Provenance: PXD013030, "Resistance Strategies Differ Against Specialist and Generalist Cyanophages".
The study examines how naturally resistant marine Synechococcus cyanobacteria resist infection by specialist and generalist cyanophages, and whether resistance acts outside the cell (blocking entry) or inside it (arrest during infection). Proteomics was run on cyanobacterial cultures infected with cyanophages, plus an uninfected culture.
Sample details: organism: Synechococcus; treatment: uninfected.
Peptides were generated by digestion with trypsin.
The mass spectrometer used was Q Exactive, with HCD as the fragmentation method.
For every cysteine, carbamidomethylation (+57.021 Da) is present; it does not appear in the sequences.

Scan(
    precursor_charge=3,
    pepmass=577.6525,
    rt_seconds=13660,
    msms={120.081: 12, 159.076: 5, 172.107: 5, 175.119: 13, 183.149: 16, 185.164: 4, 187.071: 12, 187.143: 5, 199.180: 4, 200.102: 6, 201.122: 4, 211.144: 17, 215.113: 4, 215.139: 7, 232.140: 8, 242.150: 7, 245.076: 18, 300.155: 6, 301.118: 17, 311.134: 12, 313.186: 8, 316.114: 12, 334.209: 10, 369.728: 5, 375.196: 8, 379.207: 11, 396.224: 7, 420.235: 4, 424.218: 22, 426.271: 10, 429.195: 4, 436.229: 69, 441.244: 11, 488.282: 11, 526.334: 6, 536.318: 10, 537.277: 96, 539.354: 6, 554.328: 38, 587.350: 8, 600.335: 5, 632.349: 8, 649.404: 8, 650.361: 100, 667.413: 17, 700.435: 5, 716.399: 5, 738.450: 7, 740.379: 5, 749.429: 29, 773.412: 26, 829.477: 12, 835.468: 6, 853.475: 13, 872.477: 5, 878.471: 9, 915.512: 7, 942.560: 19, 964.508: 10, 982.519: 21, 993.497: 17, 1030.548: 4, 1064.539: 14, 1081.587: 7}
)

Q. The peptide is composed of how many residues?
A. 17 residues.

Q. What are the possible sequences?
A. QAGALLIADEVLTGFGR
Probability: 99%

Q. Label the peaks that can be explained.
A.
120.08,immonium F
159.08,internal TG
172.11,a(2)
175.12,y(1)
187.07,internal AD
200.10,b(2)
215.11,y(2)-NH3
232.14,y(2)
242.15,internal GAL
245.08,internal DE
300.16,internal IAD
311.13,b(4)-NH3
313.19,internal AGAL
316.11,internal ADE
379.21,y(3)
424.22,b(5)-NH3
429.20,internal IADE
436.23,y(4)
441.24,b(5)
526.33,a(6)
536.32,b(6)-H2O
537.28,y(5)
554.33,b(6)
632.35,y(6)-H2O
649.40,b(7)-H2O
650.36,y(6)
667.41,b(7)
738.45,b(8)
749.43,y(7)
835.47,b(9)-H2O
853.48,b(9)
878.47,y(8)
964.51,b(10)-H2O
982.52,b(10)
993.50,y(9)
1064.54,y(10)
1081.59,b(11)
Probably mixed in: LTASQVVSAVGEVLAER [z=3] - b(2) 215.14, y(3) 375.20, y(4) 488.28, y(5) 587.35, b(6) 600.34, y(7) 773.41, y(8) 872.48, y(10) 1030.55